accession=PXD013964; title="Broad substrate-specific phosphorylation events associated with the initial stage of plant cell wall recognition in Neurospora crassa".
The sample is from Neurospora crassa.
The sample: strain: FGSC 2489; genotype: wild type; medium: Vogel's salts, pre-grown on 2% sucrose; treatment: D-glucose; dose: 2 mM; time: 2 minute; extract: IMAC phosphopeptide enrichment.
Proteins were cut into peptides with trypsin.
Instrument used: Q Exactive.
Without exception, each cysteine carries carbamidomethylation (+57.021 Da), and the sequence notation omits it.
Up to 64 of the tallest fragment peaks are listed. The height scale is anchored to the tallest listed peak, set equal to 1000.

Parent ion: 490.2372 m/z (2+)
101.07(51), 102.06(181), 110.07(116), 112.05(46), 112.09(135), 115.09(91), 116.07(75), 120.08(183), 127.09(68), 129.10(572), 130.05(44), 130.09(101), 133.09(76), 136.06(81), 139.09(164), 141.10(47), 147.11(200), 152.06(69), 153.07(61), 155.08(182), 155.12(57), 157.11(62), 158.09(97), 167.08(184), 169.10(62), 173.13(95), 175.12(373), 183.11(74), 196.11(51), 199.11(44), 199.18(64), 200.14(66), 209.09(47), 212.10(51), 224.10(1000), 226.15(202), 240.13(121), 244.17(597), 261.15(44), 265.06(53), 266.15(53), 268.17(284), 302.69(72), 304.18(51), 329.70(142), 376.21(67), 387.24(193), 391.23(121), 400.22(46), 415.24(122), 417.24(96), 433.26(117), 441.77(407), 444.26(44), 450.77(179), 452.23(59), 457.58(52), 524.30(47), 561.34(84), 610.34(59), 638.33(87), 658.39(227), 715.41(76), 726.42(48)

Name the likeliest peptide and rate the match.
S(+79.97)PGPGLFPK
Estimated confidence: 99%

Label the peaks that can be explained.
b3-98 (224.10); y2 (244.17); y1-18 (129.10); int PGL (268.17); y6 (658.39); y2-18 (226.15); y1 (147.11); b2-98 (167.08); imm F (120.08); y6(2+) (329.70); int PGLF (415.24); y3 (391.23); y1-17 (130.09); b7-98 (638.33); y5 (561.34); y7 (715.41); b2 (265.06); int GPG (212.10)

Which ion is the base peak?
The signal at m/z 224.10 is annotated b3-98: the first 3 residues (SPG), charge 1+ after loss of phosphoric acid.

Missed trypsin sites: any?
Count: 0.